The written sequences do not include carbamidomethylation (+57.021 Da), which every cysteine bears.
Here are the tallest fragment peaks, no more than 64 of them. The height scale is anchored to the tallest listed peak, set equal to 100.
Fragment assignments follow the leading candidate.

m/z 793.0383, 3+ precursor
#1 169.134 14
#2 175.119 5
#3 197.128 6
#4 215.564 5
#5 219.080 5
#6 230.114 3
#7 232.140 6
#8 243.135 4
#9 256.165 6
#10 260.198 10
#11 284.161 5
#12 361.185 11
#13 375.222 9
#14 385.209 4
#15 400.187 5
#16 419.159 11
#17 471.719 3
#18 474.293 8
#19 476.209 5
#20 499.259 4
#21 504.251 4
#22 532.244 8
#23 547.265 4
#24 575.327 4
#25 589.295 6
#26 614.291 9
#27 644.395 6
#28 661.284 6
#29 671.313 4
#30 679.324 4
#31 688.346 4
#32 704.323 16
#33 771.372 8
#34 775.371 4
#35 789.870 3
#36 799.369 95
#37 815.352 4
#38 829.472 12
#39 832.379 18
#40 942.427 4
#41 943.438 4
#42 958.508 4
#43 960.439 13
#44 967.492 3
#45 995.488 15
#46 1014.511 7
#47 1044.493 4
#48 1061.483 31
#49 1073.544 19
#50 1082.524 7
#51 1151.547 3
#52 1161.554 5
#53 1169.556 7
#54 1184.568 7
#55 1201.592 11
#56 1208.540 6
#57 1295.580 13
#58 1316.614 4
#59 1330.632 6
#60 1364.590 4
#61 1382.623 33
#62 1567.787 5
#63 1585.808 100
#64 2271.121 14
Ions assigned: 169.134 [internal-PV-CO] | 175.119 [y1] | 197.128 [internal-PV] | 230.114 [internal-TQ] | 232.140 [y2] | 284.161 [internal-PVS] | 361.185 [y3] | 400.187 [b8 2+] | 471.719 [y8-H2O 2+] | 476.209 [y4] | 499.259 [b5] | 589.295 [y5] | 614.291 [b6] | 671.313 [b7] | 704.323 [y6] | 771.372 [a8] | 789.870 [y14 2+] | 799.369 [b8] | 815.352 [y7-NH3] | 832.379 [y7] | 942.427 [y8-H2O] | 943.438 [y8-H2O isotope] | 960.439 [y8] | 967.492 [a10] | 995.488 [b10] | 1061.483 [y9] | 1082.524 [b11] | 1151.547 [b12-H2O] | 1169.556 [b12] | 1208.540 [y10] | 1295.580 [y11] | 1316.614 [b13] | 1364.590 [y12-H2O] | 1382.623 [y12]
Rank 1: RGGLDDGQPVSSFTQQDLDEGR
Assignment confidence: 99%
Modifications: none; Calculated monoisotopic mass: 2376.0942 Da; Matched intensity: 56%; Bonds covered: 16 of 21; Protein match: Chondroitin sulfate proteoglycan 4 isoform X1 (cspg4, A0AC58IX25); Residues: 2092-2113; Species: Danio rerio; Observed mass: 2376.093 Da; Order not fixed by the main ion series: R1-D5, P9-V10

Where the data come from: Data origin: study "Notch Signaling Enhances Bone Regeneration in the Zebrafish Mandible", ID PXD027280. The sample was taken from Danio rerio. Digestion: trypsin. Spectra were acquired on Q Exactive HF. Fragments with a clear isotope pattern were recalculated as singly charged ions.